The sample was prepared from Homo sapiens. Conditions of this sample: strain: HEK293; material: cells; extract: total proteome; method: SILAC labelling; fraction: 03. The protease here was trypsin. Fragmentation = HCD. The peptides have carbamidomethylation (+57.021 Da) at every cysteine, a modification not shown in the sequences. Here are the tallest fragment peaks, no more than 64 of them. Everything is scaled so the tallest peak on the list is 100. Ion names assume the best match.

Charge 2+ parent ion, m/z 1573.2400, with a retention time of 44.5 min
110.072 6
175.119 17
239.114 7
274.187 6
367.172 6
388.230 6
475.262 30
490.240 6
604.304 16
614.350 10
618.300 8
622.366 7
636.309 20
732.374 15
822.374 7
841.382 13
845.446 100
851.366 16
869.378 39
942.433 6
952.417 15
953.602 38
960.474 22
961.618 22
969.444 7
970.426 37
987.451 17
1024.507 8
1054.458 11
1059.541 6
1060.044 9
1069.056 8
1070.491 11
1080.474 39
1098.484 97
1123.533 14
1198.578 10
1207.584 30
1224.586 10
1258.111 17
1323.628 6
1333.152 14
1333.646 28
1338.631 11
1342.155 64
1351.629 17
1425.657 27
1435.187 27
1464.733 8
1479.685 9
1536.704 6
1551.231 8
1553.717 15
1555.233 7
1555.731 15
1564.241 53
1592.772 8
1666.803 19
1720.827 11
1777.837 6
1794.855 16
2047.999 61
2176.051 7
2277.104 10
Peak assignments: imm(H) (110.07), y1 (175.12), int. TH (239.11), y2 (274.19), int. HTQ (367.17), y3 (388.23), y4 (475.26), y5 (604.30), int. PATHTQ (636.31), a8 (841.38), y7 (845.45), b8-H2O (851.37), b8 (869.38), a9 (942.43), b9-H2O (952.42), y8 (960.47), b9 (970.43), y18++ (1024.51), a10 (1070.49), b10-H2O (1080.47), b10 (1098.48), y9 (1123.53), y10 (1224.59), y22++ (1258.11), a13 (1323.63), y24-H2O++ (1333.15), y24-NH3++ (1333.65), y11 (1338.63), y24++ (1342.16), b13 (1351.63), y12 (1425.66), y26++ (1435.19), b14 (1479.69), y13-NH3 (1536.70), y13 (1553.72), p-H2O++ (1564.24), b15 (1592.77), y14 (1666.80), b16 (1720.83), y15-NH3 (1777.84), y15 (1794.86), y18 (2048.00), y19 (2176.05), y20 (2277.10)
Rank 1: FEGEPATHTQPGVQLQSNTYDLQESNVR (99%)
Mods: none | Theoretical neutral mass: 3144.4748 Da | Precursor error: -3.0 ppm | Share of listed intensity explained: 80% | Taxon: Homo sapiens | Observed mass: 3144.465 Da